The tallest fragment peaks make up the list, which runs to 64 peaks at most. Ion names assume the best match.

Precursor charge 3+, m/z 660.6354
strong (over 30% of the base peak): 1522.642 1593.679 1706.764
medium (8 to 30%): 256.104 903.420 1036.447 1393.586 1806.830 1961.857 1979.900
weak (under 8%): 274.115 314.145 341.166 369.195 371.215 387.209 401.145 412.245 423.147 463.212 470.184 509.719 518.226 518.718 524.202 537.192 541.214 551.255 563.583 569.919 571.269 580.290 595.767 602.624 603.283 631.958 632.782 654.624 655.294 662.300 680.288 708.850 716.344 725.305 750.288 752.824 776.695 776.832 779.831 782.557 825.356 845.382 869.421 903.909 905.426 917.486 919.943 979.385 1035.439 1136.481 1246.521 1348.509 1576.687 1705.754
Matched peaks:
- 1706.764: y15
- 1593.679: y14
- 1522.642: y13
- 1979.900: prec
- 1393.586: y12
- 903.420: y16^2
- 752.824: y13-H2O^2
- 1136.481: y10
- 716.344: b7
- 654.624: prec-H2O^3
- 1035.439: y9
- 845.382: y15-NH3^2
- 632.782: y11^2
- 509.719: y9-NH3^2
- 518.226: y9^2
Candidate sequences:
1) SSVLAEEQTPNVSTHHDE 0.90
Mods: none
Formula: C81H126N24O34

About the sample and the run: Origin (species): Caenorhabditis elegans. enzyme=Glu-C.